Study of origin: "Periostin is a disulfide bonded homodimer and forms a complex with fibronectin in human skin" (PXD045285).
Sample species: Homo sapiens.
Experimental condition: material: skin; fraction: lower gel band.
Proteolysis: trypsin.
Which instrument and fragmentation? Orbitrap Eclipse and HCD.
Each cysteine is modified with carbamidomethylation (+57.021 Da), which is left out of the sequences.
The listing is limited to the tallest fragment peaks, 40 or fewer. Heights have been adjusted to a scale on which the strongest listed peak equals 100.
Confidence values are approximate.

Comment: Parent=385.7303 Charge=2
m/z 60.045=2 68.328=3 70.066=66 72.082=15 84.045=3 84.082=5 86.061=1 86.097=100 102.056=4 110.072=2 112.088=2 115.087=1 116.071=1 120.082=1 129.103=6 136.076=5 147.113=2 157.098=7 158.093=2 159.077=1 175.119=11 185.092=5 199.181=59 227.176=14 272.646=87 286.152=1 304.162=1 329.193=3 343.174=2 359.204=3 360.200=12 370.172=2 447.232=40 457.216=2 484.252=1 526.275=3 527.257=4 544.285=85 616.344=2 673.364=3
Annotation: 175.119 y1 +R; 360.200 y4 +GAG; 447.232 y5 +S; 544.285 y6 +P; 272.646 y6^2; 227.176 b2 +LI; 158.093 y1-NH3; 286.152 y3-NH3; 343.174 y4-NH3; 526.275 y6-H2O; 527.257 y6-NH3; 199.181 a2; 157.098 internal PS-CO; 185.092 internal PS; 370.172 internal PSGAG; 60.045 Imm-S; 70.066 Imm-P; 86.097 Imm-L/I; 112.088 Imm-R-NH3
Rank 1: LIPSGAGR
Match probability: 70%
Lower-ranked matches: LLPSGQR (15%)
Different peptides fit this precursor.